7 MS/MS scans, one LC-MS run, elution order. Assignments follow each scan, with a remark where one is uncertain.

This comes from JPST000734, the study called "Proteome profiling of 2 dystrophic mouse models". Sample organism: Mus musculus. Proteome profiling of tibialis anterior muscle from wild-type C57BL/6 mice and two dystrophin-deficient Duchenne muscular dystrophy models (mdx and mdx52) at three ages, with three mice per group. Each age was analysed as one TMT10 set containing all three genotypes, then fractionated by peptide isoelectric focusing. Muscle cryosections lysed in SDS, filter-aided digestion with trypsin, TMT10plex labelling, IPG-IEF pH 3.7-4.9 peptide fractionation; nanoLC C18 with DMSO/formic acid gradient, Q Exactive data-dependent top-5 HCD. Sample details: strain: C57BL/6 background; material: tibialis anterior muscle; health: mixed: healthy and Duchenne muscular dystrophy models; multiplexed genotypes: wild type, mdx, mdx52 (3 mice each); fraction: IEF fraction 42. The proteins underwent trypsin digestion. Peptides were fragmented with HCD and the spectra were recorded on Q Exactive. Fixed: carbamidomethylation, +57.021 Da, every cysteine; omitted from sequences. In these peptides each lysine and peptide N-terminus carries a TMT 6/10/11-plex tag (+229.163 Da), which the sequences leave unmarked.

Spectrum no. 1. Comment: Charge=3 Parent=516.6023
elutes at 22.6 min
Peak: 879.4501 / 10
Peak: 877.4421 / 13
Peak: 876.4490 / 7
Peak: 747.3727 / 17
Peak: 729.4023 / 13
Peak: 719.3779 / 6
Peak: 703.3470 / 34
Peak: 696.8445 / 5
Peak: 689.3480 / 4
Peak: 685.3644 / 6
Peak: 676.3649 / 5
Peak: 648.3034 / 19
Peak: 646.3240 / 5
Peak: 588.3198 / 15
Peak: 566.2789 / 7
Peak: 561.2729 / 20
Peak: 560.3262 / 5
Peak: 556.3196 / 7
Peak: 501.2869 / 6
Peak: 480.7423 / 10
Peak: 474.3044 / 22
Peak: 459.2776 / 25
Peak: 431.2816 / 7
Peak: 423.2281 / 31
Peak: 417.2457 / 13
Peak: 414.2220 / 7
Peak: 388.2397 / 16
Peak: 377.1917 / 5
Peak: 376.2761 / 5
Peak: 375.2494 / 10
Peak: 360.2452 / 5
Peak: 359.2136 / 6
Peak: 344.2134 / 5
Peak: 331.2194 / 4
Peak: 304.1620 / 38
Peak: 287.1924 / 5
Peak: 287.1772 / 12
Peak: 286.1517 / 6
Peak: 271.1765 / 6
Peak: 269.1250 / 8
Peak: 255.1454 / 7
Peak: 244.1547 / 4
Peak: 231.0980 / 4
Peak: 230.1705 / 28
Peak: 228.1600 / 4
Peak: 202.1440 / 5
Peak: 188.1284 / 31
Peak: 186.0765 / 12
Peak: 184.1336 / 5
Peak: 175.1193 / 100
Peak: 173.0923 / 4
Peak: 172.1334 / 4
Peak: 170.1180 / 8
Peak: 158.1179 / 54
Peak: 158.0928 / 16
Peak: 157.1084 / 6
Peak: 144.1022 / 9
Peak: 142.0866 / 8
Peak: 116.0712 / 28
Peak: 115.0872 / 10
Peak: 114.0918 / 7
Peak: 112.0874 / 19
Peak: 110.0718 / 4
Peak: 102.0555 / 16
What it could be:
1. GTAEDE[Methyl]ERLER: 75%
2. GTAEDEE[Methyl]RLER: 15%
Organism: Mus musculus
Fragment annotation (top candidate):
* 102.0555 = E immonium
* 112.0874 = R-NH3 immonium
* 157.1084 = y1-H2O
* 158.0928 = y1-NH3
* 173.0923 = int. TA
* 175.1193 = y1
* 230.1705 = whole tag
* 286.1517 = y2-H2O
* 287.1772 = y4^2+
* 287.1924 = b1
* 304.1620 = y2
* 360.2452 = a2
* 388.2397 = b2
* 414.2220 = y6-H2O^2+
* 417.2457 = y3
* 423.2281 = y6^2+
* 431.2816 = a3
* 459.2776 = b3
* 480.7423 = y7^2+
* 556.3196 = y4-NH3
* 560.3262 = a4
* 566.2789 = b8^2+
* 588.3198 = b4
* 685.3644 = y5-NH3
* 703.3470 = b5

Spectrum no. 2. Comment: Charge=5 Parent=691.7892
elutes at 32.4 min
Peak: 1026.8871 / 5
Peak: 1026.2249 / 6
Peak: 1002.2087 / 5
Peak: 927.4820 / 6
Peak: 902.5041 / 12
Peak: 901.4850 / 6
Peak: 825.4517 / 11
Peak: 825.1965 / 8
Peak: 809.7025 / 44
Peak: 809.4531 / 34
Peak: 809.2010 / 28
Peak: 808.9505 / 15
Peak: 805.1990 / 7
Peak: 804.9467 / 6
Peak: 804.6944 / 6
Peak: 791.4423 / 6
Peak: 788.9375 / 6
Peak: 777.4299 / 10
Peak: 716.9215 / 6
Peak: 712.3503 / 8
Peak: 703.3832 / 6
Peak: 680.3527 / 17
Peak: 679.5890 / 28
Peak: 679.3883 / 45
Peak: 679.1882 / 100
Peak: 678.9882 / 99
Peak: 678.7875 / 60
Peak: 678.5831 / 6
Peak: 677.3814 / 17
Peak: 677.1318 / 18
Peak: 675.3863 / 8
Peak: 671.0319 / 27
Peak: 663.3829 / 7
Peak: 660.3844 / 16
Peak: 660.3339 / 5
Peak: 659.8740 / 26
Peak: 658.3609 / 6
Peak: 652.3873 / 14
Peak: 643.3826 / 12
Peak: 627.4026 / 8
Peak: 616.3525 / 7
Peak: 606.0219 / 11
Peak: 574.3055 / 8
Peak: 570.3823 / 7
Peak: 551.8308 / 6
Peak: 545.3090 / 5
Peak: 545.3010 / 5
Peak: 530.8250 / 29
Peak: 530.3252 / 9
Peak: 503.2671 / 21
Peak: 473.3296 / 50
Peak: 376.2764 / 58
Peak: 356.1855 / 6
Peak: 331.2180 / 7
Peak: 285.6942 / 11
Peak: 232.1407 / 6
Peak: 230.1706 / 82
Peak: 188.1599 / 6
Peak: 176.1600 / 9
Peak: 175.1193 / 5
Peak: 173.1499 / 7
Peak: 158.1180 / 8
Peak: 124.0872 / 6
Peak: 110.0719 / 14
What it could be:
1. TGDKLEEKPEATVEDKM[Oxidation]EDK as its M+1 isotope: 50%
Fragment annotation:
* 230.1706 = whole tag
* 331.2180 = b1
* 376.2764 = y1
* 503.2671 = b3
* 530.3252 = b8^3+
* 551.8308 = b6^2+
* 616.3525 = b7^2+
* 678.7875 = prec-CH4SO^5+
* 678.9882 = prec-CH4SO^5+ M+1
* 679.1882 = prec-CH4SO^5+ M+2
* 679.3883 = prec-CH4SO^5+ M+3
* 703.3832 = y4-CH4SO
* 777.4299 = b15^3+
* 1026.8871 = b19^3+

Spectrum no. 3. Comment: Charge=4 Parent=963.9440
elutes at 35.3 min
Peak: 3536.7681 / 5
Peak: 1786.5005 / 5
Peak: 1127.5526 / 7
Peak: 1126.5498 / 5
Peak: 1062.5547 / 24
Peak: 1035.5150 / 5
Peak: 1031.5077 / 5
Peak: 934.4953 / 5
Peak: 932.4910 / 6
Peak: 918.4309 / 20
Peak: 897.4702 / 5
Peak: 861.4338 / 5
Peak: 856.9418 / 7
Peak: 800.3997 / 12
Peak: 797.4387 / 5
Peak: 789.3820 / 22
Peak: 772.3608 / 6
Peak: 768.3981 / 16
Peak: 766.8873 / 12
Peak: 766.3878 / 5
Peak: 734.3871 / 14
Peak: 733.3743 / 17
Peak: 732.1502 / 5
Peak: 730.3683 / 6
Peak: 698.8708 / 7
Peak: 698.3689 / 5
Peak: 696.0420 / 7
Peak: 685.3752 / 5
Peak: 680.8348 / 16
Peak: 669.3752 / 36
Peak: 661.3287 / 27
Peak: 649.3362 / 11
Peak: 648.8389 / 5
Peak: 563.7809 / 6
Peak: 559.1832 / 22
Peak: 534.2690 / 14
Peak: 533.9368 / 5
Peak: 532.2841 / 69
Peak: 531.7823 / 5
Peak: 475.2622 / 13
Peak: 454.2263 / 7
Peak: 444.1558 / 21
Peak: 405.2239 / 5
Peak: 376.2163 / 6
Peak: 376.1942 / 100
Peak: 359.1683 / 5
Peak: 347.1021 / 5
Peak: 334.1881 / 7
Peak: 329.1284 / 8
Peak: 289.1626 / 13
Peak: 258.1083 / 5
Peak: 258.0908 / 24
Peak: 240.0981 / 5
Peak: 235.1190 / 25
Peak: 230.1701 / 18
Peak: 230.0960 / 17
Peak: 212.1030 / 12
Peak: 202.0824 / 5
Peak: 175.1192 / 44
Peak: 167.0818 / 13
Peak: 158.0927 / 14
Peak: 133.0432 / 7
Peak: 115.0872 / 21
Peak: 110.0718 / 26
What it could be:
1. M[Oxidation]QLDQHQPHVASIGCANPCADDELEQEGVSNR as its M+2 isotope: 90%
Molecular formula: C153[13C]4H249N48[15N]O58S3
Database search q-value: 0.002
Organism: Mus musculus
Fragment annotation:
* 110.0718 = H immonium
* 133.0432 = C(cam) immonium
* 158.0927 = y1-NH3
* 175.1192 = y1
* 202.0824 = int. SN
* 212.1030 = int. NP
* 230.0960 = int. PC-CO
* 230.1701 = whole tag
* 235.1190 = int. PH
* 240.0981 = int. EQ-H2O
* 258.0908 = int. PC
* 258.1083 = int. EQ
* 289.1626 = y2
* 329.1284 = int. PCA
* 334.1881 = int. PHV
* 347.1021 = int. CAD
* 359.1683 = y3-NH3
* 376.1942 = y3
* 405.2239 = int. PHVA
* 444.1558 = int. PCAD
* 454.2263 = b9^3+
* 475.2622 = y4
* 532.2841 = y5
* 559.1832 = int. PCADD
* 563.7809 = b7^2+
* 661.3287 = y6
* 669.3752 = b4-CH4SO
* 680.8348 = b9^2+
* 730.3683 = b10^2+
* 733.3743 = b4
* 772.3608 = y7-NH3
* 789.3820 = y7
* 797.4387 = b5-CH4SO
* 800.3997 = b12-H2O^2+
* 856.9418 = b13-H2O^2+
* 861.4338 = b5
* 918.4309 = y8
* 934.4953 = b6-CH4SO
* 1031.5077 = y9
* 1062.5547 = b7-CH4SO
* 1126.5498 = b7
* 1127.5526 = b7 M+1

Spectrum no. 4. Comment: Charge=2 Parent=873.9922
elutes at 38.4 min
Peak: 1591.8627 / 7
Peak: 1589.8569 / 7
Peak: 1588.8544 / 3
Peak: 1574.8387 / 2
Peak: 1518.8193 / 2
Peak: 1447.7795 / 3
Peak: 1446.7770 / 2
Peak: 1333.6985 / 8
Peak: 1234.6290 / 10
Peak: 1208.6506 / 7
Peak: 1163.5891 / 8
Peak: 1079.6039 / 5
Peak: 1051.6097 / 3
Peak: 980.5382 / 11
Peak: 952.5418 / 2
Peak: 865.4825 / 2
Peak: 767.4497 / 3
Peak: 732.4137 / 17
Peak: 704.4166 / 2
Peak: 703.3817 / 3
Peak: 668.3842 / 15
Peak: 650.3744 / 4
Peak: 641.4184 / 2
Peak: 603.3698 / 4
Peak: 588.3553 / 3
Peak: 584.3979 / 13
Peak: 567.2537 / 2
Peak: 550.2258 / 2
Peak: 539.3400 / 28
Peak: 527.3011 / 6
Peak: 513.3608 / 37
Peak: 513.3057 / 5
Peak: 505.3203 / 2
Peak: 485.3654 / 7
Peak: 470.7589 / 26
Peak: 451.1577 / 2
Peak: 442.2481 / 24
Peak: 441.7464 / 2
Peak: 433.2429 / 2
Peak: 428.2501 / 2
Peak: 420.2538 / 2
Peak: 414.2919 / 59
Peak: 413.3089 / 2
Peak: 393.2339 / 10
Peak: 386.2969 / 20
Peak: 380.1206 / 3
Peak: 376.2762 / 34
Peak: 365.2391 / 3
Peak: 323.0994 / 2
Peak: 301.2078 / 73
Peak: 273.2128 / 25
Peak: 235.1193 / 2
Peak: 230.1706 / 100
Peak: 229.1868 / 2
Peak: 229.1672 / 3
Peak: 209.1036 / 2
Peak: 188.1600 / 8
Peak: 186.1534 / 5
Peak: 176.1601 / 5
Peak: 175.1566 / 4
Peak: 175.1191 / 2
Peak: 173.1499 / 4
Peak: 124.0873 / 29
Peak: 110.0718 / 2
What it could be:
1. AIVAGD[Dehydrated]QNVEYK: 85%
Molecular formula: C73[13C]8H129N17[15N]2O23
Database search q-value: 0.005
Organism: Mus musculus
Fragment annotation:
* 230.1706 = whole tag
* 273.2128 = a1
* 301.2078 = b1
* 376.2762 = y1
* 386.2969 = a2
* 414.2919 = b2
* 485.3654 = a3
* 513.3608 = b3
* 539.3400 = y2
* 584.3979 = b4
* 641.4184 = b5
* 650.3744 = y3-H2O
* 668.3842 = y3
* 767.4497 = y4
* 865.4825 = prec-NH3^2+
* 952.5418 = a8
* 980.5382 = b8
* 1051.6097 = a9
* 1079.6039 = b9
* 1163.5891 = y8
* 1208.6506 = b10
* 1234.6290 = y9
* 1333.6985 = y10
* 1446.7770 = y11
* 1447.7795 = y11 M+1

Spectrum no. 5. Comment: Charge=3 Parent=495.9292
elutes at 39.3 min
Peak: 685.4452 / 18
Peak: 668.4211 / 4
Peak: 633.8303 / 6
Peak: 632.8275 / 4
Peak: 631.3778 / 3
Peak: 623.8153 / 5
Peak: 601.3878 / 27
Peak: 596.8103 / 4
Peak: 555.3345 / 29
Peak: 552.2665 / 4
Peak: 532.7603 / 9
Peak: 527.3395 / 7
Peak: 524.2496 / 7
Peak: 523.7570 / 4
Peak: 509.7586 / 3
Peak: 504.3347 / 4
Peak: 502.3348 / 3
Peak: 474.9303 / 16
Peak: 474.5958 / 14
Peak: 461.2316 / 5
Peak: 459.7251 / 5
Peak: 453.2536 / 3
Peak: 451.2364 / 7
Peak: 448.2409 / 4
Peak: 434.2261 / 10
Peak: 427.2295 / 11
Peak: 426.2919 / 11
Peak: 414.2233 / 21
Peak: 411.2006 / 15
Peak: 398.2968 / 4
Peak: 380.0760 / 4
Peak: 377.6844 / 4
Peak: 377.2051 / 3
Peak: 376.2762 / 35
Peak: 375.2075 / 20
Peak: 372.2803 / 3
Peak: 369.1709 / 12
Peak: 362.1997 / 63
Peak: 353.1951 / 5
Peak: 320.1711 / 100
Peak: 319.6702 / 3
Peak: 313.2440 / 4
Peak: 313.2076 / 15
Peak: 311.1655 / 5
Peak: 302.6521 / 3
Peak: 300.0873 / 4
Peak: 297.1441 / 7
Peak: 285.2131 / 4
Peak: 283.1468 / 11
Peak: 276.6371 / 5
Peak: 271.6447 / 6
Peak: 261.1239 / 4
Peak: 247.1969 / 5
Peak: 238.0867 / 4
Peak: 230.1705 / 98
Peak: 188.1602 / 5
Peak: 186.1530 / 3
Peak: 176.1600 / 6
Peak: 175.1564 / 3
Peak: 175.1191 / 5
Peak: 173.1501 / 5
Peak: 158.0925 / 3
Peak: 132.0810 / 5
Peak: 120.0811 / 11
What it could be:
1. M[Oxidation]LEIDPQK, carrying a calcium ion in place of two protons (+37.947 Da) at an undetermined site: 40%
Fragment annotation:
* 230.1705 = whole tag
* 369.1709 = y4-NH3^2+
* 376.2762 = y1
* 377.2051 = b1
* 377.6844 = y4^2+
* 426.2919 = b2-CH4SO
* 434.2261 = y5^2+
* 474.5958 = prec-CH4SO^3+
* 474.9303 = prec-CH4SO^3+ M+1
* 504.3347 = y2
* 555.3345 = b3-CH4SO
* 601.3878 = y3
* 668.4211 = b4-CH4SO

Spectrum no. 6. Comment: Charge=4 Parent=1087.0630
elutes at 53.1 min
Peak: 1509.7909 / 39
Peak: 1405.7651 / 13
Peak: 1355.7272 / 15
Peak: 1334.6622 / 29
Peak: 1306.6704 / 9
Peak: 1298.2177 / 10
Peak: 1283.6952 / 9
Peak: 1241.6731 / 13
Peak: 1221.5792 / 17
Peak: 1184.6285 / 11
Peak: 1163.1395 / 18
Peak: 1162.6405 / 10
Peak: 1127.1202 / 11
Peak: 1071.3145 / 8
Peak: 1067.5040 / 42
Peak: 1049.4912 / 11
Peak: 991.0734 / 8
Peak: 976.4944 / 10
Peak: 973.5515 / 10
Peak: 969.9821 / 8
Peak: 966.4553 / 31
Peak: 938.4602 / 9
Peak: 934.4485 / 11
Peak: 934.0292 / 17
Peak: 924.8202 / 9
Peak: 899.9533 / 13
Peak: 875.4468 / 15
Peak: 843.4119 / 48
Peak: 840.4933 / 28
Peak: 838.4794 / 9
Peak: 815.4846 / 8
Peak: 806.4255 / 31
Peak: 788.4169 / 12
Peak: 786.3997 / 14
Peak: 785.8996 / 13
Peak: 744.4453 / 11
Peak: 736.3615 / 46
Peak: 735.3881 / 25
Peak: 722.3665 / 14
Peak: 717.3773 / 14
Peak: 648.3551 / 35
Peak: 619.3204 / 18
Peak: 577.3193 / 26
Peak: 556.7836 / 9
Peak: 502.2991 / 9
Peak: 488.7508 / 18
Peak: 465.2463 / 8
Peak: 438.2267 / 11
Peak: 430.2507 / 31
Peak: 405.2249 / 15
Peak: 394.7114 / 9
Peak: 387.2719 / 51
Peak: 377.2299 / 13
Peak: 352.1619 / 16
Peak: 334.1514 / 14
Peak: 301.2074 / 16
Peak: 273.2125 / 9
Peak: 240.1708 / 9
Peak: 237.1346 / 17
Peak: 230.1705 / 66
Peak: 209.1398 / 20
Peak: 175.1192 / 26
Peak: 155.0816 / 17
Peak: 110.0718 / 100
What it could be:
1. AEFASACTPGLHVDLSAAGSEIKPEVSSSM[Oxidation]PAAVDVLR as its M+1 isotope: 80%
2. AEFASACTPGLHVDLSAAGSEIKP[Oxidation]EVSSSMPAAVDVLR as its M+1 isotope: 5%
Organism: Mus musculus
Fragment annotation (top candidate):
* 110.0718 = H immonium
* 155.0816 = int. PG
* 175.1192 = y1
* 209.1398 = int. HV-CO
* 230.1705 = whole tag
* 237.1346 = int. HV
* 273.2125 = a1
* 301.2074 = b1
* 352.1619 = int. HVD
* 387.2719 = y3
* 405.2249 = int. PGLH
* 430.2507 = b2
* 465.2463 = int. LHVD
* 502.2991 = y4
* 577.3193 = b3
* 619.3204 = int. PGLHVD
* 648.3551 = b4
* 717.3773 = b5-H2O
* 735.3881 = b5
* 736.3615 = b12^2+
* 785.8996 = b13^2+
* 786.3997 = b13^2+ M+1
* 788.4169 = b6-H2O
* 806.4255 = b6
* 840.4933 = y8
* 843.4119 = b14^2+
* 899.9533 = b15^2+
* 938.4602 = a7
* 966.4553 = b7
* 969.9821 = b17-H2O^2+
* 1049.4912 = b8-H2O
* 1067.5040 = b8
* 1184.6285 = y12-CH4SO
* 1221.5792 = b10
* 1283.6952 = y13-CH4SO
* 1306.6704 = a11
* 1334.6622 = b11
* 1509.7909 = y15-CH4SO

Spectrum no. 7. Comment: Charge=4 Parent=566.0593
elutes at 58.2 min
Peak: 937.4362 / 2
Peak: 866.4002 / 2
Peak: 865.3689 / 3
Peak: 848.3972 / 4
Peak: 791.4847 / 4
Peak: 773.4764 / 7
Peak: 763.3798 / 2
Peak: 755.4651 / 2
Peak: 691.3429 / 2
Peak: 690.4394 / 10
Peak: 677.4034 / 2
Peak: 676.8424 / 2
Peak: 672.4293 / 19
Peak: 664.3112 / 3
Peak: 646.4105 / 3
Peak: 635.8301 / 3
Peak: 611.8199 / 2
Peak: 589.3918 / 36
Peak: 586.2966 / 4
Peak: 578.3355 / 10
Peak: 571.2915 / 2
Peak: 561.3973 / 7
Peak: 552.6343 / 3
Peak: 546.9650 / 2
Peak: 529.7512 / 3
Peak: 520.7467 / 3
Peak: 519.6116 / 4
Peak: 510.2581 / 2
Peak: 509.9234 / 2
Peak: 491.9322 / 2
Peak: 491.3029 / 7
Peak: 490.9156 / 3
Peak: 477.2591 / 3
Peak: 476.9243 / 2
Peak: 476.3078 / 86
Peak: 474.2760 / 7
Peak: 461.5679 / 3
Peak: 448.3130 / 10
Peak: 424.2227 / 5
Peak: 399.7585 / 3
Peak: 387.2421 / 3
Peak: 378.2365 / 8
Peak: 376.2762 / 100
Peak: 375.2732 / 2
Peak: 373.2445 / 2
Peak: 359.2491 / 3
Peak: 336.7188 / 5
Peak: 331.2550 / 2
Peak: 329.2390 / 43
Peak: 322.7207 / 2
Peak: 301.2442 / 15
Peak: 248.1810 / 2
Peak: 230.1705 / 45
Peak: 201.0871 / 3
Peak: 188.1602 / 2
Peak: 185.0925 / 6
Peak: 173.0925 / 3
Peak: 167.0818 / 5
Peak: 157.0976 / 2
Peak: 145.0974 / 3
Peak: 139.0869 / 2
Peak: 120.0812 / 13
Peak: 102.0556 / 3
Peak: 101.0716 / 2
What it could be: no peptide assigned